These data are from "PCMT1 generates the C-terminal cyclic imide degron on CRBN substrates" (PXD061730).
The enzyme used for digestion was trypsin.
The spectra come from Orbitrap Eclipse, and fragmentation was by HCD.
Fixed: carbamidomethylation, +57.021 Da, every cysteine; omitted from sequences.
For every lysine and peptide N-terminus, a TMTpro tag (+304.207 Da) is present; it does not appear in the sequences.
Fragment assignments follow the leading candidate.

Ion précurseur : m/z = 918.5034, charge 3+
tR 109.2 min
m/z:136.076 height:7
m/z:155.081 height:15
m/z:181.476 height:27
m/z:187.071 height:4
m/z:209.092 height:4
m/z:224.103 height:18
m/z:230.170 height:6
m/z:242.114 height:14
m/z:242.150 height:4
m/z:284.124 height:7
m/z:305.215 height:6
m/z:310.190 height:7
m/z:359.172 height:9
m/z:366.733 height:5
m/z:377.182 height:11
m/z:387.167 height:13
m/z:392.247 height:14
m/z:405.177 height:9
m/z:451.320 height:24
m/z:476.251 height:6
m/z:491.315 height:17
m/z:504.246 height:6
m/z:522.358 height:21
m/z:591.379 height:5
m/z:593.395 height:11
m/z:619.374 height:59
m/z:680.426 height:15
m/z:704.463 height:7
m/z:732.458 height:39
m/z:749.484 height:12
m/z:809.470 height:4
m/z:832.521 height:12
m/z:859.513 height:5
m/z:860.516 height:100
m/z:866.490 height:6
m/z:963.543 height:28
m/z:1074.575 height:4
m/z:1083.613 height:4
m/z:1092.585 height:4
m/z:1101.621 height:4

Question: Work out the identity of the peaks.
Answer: y1 +K at 451.320 | y2 +A at 522.358 | y3 +A at 593.395 | y4 +S at 680.426 | y5 +E at 809.470 | y6 +G at 866.490 | y7 +P at 963.543 | y8 +E at 1092.585 | b1 +S at 392.247 | b2 +V at 491.315 | b3 +Q at 619.374 | b4 +L at 732.458 | b5 +Q at 860.516 | b8 +PGS at 1101.621 | y8-H2O at 1074.575 | b8-H2O at 1083.613 | a3 at 591.379 | a4 at 704.463 | a5 at 832.521 | int(PG) at 155.081 | int(GE) at 187.071 | int(PGS-H2O) at 224.103 | int(PGS) at 242.114 | int(QL) at 242.150 | int(EPG) at 284.124 | int(PGSY) at 405.177 | int(PGSYV) at 504.246 | immonium Y at 136.076 | tag ion at 305.215

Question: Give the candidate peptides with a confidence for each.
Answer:
#1 SVQLQPGSYVAAGVEPGESAAK [almost certain]

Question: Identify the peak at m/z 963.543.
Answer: The ion y7 gives the peak at m/z 963.543; it corresponds to the last 7 residues (PGESAAK), charge 1+.

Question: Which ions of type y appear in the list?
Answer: y1, y2, y3, y4, y5, y6, y7 and y8.